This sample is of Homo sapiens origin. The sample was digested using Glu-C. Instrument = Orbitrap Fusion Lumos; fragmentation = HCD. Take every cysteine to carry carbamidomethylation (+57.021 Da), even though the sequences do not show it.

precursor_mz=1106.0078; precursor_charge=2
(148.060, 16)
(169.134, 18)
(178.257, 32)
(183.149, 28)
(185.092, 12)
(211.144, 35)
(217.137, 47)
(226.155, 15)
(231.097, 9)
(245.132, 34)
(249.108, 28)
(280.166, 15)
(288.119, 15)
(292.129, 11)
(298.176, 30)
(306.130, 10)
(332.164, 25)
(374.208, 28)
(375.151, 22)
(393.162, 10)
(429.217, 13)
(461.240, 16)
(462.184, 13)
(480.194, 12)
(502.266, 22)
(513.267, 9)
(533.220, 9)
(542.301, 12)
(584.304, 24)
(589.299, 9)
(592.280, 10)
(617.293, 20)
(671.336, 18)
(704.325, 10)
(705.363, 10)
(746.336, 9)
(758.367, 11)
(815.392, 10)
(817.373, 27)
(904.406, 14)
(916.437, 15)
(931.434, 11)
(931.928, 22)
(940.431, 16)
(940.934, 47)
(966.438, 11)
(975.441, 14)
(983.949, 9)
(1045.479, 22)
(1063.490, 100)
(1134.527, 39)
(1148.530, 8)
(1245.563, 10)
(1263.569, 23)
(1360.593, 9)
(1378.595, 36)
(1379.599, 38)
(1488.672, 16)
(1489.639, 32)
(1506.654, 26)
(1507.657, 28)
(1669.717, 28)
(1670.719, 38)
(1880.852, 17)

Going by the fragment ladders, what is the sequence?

The precursor m/z of 1106.0078 at charge 2+ translates to a neutral mass of 2210.001 Da.

From a start of water plus a proton (19.018), the y ions read from the C-terminal end:
y1 148.060: +129.042 = E
y2 249.108: +101.048 = T
y3 306.130: +57.022 = G
y4 393.162: +87.032 = S
y5 480.194: +87.032 = S
y ion 966.438: +486.244 = residues left unassigned
y ion 1063.490: +97.052 = P
y ion 1134.527: +71.037 = A
y ion 1263.569: +129.042 = E
y ion 1378.595: +115.026 = D
y ion 1506.654: +128.059 = Q
y ion 1669.717: +163.063 = Y
Difference between MH+ and the last y ion: 541.29 = residues left unassigned

b series | from N-terminus | start H+ (1.007):
b2 245.132: +244.125 = a gap (could be F + P, or L/I + M, in either order)
b3 332.164: +87.032 = S
b4 429.217: +97.053 = P
b5 542.301: +113.084 = L/I
b6 705.363: +163.062 = Y
b ion 1148.530: +443.167 = residues left unassigned

Combined: <gap 244.125>SPLYQDEAP<gap 486.244>SSGTE. These steps give only the mass of each gap. L = Leu or Ile.

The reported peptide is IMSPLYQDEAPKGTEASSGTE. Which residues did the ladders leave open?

IM weighs 244.125, for the gap of 244.125.
KGTEA weighs 486.244, for the gap of 486.244.
Peptide mass: 2210.005 Da (calculated).

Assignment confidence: 99%
Identified fragments: 148.06 [y(1)], 183.15 [internal-PL-CO], 185.09 [internal-SP], 211.14 [internal-PL], 217.14 [a(2)], 226.16 [internal-PK], 231.10 [y(2)-H2O], 245.13 [b(2)], 249.11 [y(2)], 280.17 [internal-SPL-H2O], 288.12 [y(3)-H2O], 292.13 [internal-YQ], 298.18 [internal-SPL], 306.13 [y(3)], 332.16 [b(3)], 374.21 [internal-PLY], 375.15 [y(4)-H2O], 393.16 [y(4)], 429.22 [b(4)], 461.24 [internal-SPLY], 462.18 [y(5)-H2O], 480.19 [y(5)], 502.27 [internal-PLYQ], 513.27 [internal-PKGTE], 533.22 [y(6)-H2O], 542.30 [b(5)], 584.30 [internal-PKGTEA], 617.29 [internal-PLYQD], 705.36 [b(6)], 746.34 [internal-PLYQDE], 940.43 [y(18)^2+], 966.44 [y(10)], 975.44 [y(19)-NH3^2+], 983.95 [y(19)^2+], 1045.48 [y(11)-H2O], 1063.49 [y(11)], 1134.53 [y(12)], 1148.53 [b(10)], 1263.57 [y(13)], 1360.59 [y(14)-H2O], 1378.60 [y(14)], 1379.60 [y(14) isotope], 1489.64 [y(15)-NH3], 1506.65 [y(15)], 1507.66 [y(15) isotope], 1669.72 [y(16)], 1670.72 [y(16) isotope]